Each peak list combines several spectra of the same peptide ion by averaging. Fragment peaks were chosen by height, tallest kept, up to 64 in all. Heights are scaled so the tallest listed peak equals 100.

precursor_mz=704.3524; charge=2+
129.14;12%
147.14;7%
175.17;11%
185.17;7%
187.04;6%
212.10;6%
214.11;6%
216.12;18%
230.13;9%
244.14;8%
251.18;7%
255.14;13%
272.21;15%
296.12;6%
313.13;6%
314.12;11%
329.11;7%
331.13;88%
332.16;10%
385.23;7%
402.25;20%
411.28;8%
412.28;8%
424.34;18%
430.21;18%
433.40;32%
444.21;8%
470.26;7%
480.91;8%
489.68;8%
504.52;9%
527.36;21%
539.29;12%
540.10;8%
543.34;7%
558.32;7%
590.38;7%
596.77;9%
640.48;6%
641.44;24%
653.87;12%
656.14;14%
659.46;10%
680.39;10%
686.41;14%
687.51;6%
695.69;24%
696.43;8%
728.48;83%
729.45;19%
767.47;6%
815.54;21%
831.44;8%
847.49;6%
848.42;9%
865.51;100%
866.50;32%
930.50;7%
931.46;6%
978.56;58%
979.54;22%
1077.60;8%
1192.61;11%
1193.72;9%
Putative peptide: TNDVLHSNGPTPR 0.99
Mods: none
Monoisotopic mass: 1406.6902 Da
Intensity explained: 73%
Backbone bonds with an ion: 11 of 12
Residues whose order the peaks leave open: P10-T11
Marked peaks:
  175.17 y_1
  216.12 b_2
  255.14 y_2-17
  272.21 y_2
  313.13 b_3-18
  314.12 b_3-17
  331.13 b_3
  402.25 a_4
  412.28 b_4-18
  430.21 b_4
  433.40 y_8^2
  470.26 y_4
  480.91 y_9-18^2
  527.36 y_5
  539.29 y_10^2
  543.34 b_5
  596.77 y_11^2
  641.44 y_6
  653.87 y_12^2
  680.39 b_6
  695.69 precursor-18^2
  728.48 y_7
  729.45 y_7 isotope
  767.47 b_7
  847.49 y_8-18
  848.42 y_8-17
  865.51 y_8
  866.50 y_8 isotope
  978.56 y_9
  979.54 y_9 isotope
  1077.60 y_10
  1192.61 y_11
  1193.72 y_11 isotope

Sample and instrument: Material from Zea mays was analysed. Which fragmentation method? HCD. The fragment scans are low resolution (about ±0.5 m/z).